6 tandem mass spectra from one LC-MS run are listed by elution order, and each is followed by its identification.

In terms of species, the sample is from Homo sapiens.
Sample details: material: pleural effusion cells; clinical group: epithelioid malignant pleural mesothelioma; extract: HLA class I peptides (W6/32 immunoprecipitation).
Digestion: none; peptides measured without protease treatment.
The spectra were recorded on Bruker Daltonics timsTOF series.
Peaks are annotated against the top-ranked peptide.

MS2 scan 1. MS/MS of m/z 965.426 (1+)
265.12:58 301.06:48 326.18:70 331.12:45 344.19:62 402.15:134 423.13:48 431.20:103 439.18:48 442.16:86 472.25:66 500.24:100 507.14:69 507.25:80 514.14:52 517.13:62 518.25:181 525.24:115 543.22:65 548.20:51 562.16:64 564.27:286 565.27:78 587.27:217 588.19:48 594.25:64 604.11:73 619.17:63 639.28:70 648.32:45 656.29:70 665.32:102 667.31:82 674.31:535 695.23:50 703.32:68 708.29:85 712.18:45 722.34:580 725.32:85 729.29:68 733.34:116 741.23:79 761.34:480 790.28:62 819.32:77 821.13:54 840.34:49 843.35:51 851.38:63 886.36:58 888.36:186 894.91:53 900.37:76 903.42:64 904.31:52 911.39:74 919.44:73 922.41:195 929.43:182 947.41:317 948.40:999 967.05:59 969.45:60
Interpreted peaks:
  344.19 int GTGK
  402.15 b4
  442.16 b5-NH3
  507.25 y4
  564.27 y5
  565.27 y5 iso1
  587.27 b6
  656.29 b7-H2O
  665.32 y6
  674.31 b7
  722.34 y7
  733.34 a8
  761.34 b8
  851.38 y8
  947.41 precursor-H2O
  948.40 precursor-NH3
Peptide call: NEGTGKSSW
Certainty: 0.99

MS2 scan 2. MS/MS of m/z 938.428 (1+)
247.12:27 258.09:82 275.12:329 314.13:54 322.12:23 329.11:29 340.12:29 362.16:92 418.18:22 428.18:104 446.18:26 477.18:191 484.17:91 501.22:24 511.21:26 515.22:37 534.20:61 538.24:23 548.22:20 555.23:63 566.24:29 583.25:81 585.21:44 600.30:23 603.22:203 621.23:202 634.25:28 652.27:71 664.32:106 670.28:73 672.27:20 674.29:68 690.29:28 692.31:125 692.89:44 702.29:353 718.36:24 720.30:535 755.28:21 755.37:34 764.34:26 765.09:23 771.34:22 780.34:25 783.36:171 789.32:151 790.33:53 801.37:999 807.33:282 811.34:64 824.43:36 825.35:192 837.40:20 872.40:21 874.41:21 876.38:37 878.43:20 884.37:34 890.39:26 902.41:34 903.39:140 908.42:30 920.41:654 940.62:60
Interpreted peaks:
  247.12 a2
  275.12 b2
  322.12 int HSD-H2O
  340.12 int HSD
  362.16 b3
  477.18 b4
  534.20 b5
  603.22 b6-H2O
  621.23 b6
  664.32 y7
  692.31 a7
  702.29 b7-H2O
  720.30 b7
  783.36 y8-H2O
  789.32 b8-H2O
  790.33 b8-H2O iso1
  801.37 y8
  807.33 b8
  920.41 precursor-H2O
Peptide call: HHSDGSVSL
Certainty: 0.99

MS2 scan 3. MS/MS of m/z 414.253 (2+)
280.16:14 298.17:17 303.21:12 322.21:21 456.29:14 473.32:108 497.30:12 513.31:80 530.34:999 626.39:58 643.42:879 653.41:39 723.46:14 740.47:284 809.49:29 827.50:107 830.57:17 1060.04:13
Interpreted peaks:
  280.16 b3-H2O
  298.17 b3
  303.21 y2
  322.21 y6++
  456.29 y4-NH3
  473.32 y4
  513.31 y5-NH3
  530.34 y5
  626.39 y6-NH3
  643.42 y6
  653.41 b7
  723.46 y7-NH3
  740.47 y7
  827.50 precursor
Peptide call: SPLGGIKR
Certainty: 0.99

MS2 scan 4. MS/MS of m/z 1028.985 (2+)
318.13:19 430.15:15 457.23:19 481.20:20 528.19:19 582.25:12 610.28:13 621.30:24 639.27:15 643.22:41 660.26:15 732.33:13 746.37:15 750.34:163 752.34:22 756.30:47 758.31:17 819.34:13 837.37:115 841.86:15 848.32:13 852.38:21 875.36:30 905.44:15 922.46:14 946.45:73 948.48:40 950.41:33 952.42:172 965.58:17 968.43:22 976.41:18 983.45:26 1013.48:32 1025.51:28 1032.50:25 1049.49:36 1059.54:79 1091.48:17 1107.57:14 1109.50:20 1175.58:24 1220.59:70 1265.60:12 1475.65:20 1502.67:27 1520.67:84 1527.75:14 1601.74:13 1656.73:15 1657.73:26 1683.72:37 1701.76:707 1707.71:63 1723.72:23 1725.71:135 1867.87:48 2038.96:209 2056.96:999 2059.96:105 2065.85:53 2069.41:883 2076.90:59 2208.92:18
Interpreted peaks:
  318.13 y3
  457.23 b5
  481.20 y4
  582.25 y5
  639.27 y6
  750.34 y14++
  819.34 y8-H2O
  837.37 y8
  948.48 b9
  1032.50 b10-NH3
  1049.49 b10
  1091.48 y11-H2O
  1109.50 y11
  1220.59 b12
  1265.60 y12
  1867.87 b18
  2056.96 precursor
Peptide call: SAGIQTSFRTGNPTGTYQNG
Certainty: 0.90

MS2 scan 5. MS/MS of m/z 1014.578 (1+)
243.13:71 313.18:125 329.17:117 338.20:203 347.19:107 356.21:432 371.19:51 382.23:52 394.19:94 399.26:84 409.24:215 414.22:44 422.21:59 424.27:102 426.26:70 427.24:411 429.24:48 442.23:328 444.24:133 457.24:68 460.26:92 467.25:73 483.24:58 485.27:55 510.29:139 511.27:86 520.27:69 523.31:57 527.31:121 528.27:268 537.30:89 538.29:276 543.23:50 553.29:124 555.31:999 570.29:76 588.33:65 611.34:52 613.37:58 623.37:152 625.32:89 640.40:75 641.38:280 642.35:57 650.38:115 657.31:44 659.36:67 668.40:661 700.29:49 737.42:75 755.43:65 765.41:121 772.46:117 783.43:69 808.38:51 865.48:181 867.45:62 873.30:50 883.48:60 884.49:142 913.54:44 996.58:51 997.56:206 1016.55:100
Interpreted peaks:
  243.13 b2
  313.18 int IAQ
  329.17 y3-H2O
  347.19 y3
  356.21 b3
  399.26 a4
  409.24 b4-H2O
  426.26 int IIAQ
  427.24 b4
  457.24 int QINT
  460.26 y4
  527.31 a5
  537.30 b5-H2O
  538.29 b5-NH3
  555.31 b5
  588.33 y5
  640.40 a6
  641.38 y6-H2O
  642.35 y6-NH3
  650.38 b6-H2O
  659.36 y6
  668.40 b6
  755.43 y7-NH3
  765.41 b7-NH3
  772.46 y7
  865.48 b8-H2O
  883.48 b8
  996.58 precursor-H2O
  997.56 precursor-NH3
Peptide call: EIIAQINTL
Certainty: 0.98

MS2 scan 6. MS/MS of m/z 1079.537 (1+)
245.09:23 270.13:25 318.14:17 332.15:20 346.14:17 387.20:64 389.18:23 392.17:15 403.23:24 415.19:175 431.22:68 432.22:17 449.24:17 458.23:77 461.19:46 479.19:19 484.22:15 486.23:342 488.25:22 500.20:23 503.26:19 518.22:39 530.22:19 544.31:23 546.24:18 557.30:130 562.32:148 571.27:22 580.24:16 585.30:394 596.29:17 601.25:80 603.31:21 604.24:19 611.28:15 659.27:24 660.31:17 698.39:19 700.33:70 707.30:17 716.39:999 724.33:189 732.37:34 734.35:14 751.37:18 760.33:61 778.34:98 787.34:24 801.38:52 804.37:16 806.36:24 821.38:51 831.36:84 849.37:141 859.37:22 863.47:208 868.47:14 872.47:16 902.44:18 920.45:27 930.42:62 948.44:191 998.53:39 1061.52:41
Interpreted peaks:
  318.14 int GPY
  389.18 int GPYA
  415.19 int PGPY
  431.22 int PYAV
  432.22 int PYAV iso1
  461.19 b4
  486.23 int PGPYA
  500.20 b5-H2O
  518.22 b5
  562.32 y5
  585.30 int PGPYAV
  716.39 y7
  760.33 b7-H2O
  778.34 b7
  821.38 a8
  831.36 b8-H2O
  849.37 b8
  863.47 y8
  920.45 a9
  930.42 b9-H2O
  948.44 b9
  1061.52 precursor-H2O
Peptide call: DTFPGPYAVL
Certainty: 0.99